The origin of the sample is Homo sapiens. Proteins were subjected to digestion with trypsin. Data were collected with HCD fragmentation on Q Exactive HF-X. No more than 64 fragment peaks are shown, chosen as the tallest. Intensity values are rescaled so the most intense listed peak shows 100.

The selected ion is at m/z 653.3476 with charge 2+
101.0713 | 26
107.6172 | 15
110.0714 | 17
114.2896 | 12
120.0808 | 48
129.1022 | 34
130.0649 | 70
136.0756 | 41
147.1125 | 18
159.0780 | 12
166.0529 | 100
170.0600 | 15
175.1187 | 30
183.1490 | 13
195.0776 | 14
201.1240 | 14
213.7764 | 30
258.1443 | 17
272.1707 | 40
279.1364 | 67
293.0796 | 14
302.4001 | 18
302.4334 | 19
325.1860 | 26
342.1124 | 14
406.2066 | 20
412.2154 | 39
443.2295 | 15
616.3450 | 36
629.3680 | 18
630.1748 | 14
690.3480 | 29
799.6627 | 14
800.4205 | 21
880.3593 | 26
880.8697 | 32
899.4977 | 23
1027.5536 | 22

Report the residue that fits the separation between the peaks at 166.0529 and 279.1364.
Observed difference: 113.0835. Matching residue: leucine or isoleucine (L/I). Residue mass: 113.0841.

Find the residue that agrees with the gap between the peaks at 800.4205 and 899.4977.
The gap is 99.0772, which matches valine (V), residue mass 99.0684.

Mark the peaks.
166.05 -> y1 +M[+15.9949]; 279.14 -> y2 +L; 690.35 -> y6; 406.21 -> b3 +KYN; 616.35 -> b5 +PI; 800.42 -> b7 +PS; 899.50 -> b8 +V; 1027.55 -> b9 +Q; 325.19 -> NPI internal; 412.22 -> PSVQ internal; 101.07 -> immonium Q; 136.08 -> immonium Y

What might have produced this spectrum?
KYNPIPSVQLM[+15.9949]
Estimated confidence: near certain, 99%
Close rivals: none found